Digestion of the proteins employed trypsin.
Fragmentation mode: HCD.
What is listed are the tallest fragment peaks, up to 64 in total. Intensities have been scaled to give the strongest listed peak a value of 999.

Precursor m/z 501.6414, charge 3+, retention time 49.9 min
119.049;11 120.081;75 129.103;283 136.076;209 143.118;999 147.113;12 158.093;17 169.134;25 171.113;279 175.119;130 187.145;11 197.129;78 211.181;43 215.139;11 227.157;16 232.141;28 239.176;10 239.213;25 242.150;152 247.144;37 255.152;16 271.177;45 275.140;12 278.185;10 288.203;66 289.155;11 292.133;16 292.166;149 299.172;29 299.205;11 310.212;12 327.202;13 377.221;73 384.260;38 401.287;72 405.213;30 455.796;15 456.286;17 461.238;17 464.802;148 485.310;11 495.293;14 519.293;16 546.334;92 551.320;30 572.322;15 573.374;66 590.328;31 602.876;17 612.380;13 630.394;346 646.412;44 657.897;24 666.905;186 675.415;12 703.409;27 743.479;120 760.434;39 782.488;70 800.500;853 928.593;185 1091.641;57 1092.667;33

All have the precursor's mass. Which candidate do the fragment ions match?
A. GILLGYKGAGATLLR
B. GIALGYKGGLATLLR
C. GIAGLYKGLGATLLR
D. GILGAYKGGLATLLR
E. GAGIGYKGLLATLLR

GIAGLYKGLGATLLR, option C. The b and y ion matches total 7 for A, 15 for B, 17 for C, 14 for D and 6 for E.

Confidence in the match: confident
Assignments:
136.076,Y immonium
143.118,a2+
158.093,y1-NH3+
171.113,b2+
175.119,y1+
187.145,internal-TL-CO
197.129,internal-TL-H2O
215.139,internal-TL
242.150,b3+
271.177,y2-NH3+
278.185,y5-H2O++
288.203,y2+
292.166,internal-YK
299.172,b4+
384.260,y3-NH3+
401.287,y3+
405.213,internal-AGLY
455.796,y9-H2O++
456.286,y9-NH3++
464.802,y9++
485.310,y4-NH3+
546.334,y10++
573.374,y5+
602.876,y11++
612.380,y6-H2O+
630.394,y6+
657.897,y13-H2O++
666.905,y13++
703.409,b7+
743.479,y7+
760.434,b8+
782.488,y8-H2O+
800.500,y8+
928.593,y9+